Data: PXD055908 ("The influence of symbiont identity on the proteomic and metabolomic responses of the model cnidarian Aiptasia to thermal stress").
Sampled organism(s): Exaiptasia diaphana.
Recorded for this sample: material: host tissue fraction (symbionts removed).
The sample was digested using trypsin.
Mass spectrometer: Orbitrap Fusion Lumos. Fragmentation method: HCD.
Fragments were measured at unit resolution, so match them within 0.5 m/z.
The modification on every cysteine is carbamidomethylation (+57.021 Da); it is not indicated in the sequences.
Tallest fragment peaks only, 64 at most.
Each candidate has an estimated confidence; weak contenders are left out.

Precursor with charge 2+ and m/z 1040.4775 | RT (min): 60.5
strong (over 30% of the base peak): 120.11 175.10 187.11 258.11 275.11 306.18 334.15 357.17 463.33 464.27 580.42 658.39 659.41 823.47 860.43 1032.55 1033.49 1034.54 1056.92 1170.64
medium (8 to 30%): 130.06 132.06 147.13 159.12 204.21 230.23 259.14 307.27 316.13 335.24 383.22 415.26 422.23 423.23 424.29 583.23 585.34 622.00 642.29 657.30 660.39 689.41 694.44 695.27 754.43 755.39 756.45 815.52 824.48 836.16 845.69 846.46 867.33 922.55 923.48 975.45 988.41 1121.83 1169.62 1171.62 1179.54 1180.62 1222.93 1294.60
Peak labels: [(147.13, "y1 +K"), (204.21, "y2 +G"), (275.11, "y3 +A"), (422.23, "y4 +F"), (580.42, "y6 +GT"), (694.44, "y7 +N"), (823.47, "y8 +E"), (922.55, "y9 +V"), (1179.54, "y11 +EQ"), (1294.60, "y12 +D"), (258.11, "b2 +AW"), (357.17, "b3 +V"), (130.06, "y1-NH3"), (187.11, "y2-NH3"), (1033.49, "y10-NH3"), (583.23, "b5-NH3"), (230.23, "a2"), (120.11, "Imm-F"), (159.12, "Imm-W"), (695.27, "y7 13C"), (824.48, "y8 13C"), (1034.54, "y10-NH3 13C"), (1180.62, "y11 13C")]
Call: AWVENWDEQVENGTFAGK, probability 99%
Modified residues: none
Theoretical neutral mass: 2078.9334 Da
Precursor mass error: +3.4 ppm
Bonds covered: 12 of 17
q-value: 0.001
From protein: Cytochrome c oxidase subunit (A0A913Y9A2)
Location: 62-79
Measured neutral mass: 2078.940 Da